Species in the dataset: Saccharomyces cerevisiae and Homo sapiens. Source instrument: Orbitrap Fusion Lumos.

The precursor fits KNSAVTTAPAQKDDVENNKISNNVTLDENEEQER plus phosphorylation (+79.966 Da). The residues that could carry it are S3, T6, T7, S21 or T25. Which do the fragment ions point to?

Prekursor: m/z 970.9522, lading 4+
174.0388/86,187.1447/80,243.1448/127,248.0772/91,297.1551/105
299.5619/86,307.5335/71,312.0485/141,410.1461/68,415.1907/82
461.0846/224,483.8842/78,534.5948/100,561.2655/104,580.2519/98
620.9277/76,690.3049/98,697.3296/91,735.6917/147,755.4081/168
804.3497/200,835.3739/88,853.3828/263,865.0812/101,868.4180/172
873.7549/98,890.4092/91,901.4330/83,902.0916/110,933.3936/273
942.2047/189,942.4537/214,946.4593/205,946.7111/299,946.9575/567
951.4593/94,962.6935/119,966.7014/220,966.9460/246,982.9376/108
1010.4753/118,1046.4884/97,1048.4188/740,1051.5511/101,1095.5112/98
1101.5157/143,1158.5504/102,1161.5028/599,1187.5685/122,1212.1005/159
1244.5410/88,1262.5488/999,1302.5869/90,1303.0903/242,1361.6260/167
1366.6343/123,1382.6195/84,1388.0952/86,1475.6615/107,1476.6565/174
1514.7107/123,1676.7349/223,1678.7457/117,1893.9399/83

site: S3 | peptide: KNS[Phospho]AVTTAPAQKDDVENNKISNNVTLDENEEQER. b3 at 410.1461 and b5 at 580.2519 can be matched with the modification on S3, but not with it on T6. b3 at 410.1461 and b5 at 580.2519 will fit S3 but will not fit T7. Looking at b20^3+ at 735.6917, b8 at 853.3828 and y14 at 1676.7349, the match is with S3, not with S21.

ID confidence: probable
Fragment assignments: b2 243.1448; int(PAQ) 297.1551; b3 410.1461; y3-NH3 415.1907; y4 561.2655; b5 580.2519; y5 690.3049; b20^3+ 735.6917; b8-H3PO4 755.4081; y6 804.3497; b8-H2O 835.3739; b8 853.3828; b24^3+ 873.7549; y7 933.3936; p-H3PO4^4+ 946.4593; p-H3PO4^4+ isotope 946.7111; p-H3PO4^4+ 2nd isotope 946.9575; p-NH3^4+ 966.7014; p-NH3^4+ isotope 966.9460; b19^2+ 1046.4884; y8 1048.4188; b11-H3PO4 1051.5511; y9 1161.5028; y20^2+ 1187.5685; y10-H2O 1244.5410; y10 1262.5488; y22^2+ 1302.5869; y22^2+ isotope 1303.0903; y11 1361.6260; y23^2+ 1366.6343; y12 1475.6615; y12 isotope 1476.6565; y26^2+ 1514.7107; y14 1676.7349